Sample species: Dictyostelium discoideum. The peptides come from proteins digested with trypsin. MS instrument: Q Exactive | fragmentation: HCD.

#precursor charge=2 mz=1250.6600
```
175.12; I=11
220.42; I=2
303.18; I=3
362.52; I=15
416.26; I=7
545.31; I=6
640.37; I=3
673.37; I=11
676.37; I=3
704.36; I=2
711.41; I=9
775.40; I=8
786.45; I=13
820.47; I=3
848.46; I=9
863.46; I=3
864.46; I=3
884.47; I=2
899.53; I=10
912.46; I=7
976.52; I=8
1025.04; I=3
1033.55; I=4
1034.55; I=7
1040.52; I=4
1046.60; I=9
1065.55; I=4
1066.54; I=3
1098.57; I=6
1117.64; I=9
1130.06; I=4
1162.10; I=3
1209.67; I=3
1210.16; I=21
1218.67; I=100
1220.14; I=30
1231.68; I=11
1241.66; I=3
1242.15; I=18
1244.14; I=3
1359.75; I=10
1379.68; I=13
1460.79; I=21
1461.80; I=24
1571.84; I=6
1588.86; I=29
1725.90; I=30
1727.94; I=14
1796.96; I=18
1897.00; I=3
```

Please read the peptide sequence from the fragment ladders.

The uncharged mass of the precursor at m/z 1250.6600 (2+) is 2499.305 Da.

We read the y series from the C-terminus, starting from water plus a proton (19.018):
y1 175.12: +156.10 = R
y2 303.18: +128.06 = Q
y3 416.26: +113.08 = L/I
y4 545.31: +129.05 = E
y5 673.37: +128.06 = Q
y6 786.45: +113.08 = L/I
y7 899.53: +113.08 = L/I
y8 1046.60: +147.07 = F
y9 1117.64: +71.04 = A
y10 1231.68: +114.04 = N
y11 1359.75: +128.07 = Q
y12 1460.79: +101.04 = T
y13 1588.86: +128.07 = Q
y15 1796.96: +208.10 = a gap consistent with A + H
From: last y ion; to: whole peptide (MH+); difference: 703.35 = a gap, left open

b ladder, read from the N-terminal end, beginning with a proton (1.007):
b? 704.36: +703.35 = a gap, left open
b? 775.40: +71.04 = A
b? 912.46: +137.06 = H
b? 1040.52: +128.06 = Q

Combined: (703.35 Da)AHQTQNAFLLQELQR. These steps give only the mass of each gap. L = Leu or Ile.

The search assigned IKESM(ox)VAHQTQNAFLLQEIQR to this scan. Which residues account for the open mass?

703.35 = IKESM(ox)V (calculated 703.357)
Total: 2499.290 Da calculated, 2499.305 Da from the precursor.

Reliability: firm, 99%
Assignments:
* 175.12 = y1
* 303.18 = y2
* 416.26 = y3
* 545.31 = y4
* 640.37 = b6-CH4SO
* 673.37 = y5
* 676.37 = a6
* 704.36 = b6
* 711.41 = b7-CH4SO
* 775.40 = b7
* 786.45 = y6
* 848.46 = b8-CH4SO
* 863.46 = y14 2+
* 884.47 = a8
* 899.53 = y7
* 912.46 = b8
* 976.52 = b9-CH4SO
* 1033.55 = y18-CH4SO 2+
* 1040.52 = b9
* 1046.60 = y8
* 1065.55 = y18 2+
* 1117.64 = y9
* 1130.06 = y19 2+
* 1231.68 = y10
* 1241.66 = precursor-H2O 2+
* 1242.15 = precursor-NH3 2+
* 1359.75 = y11
* 1460.79 = y12
* 1461.80 = y12 isotope
* 1571.84 = y13-NH3
* 1588.86 = y13
* 1725.90 = y14
* 1796.96 = y15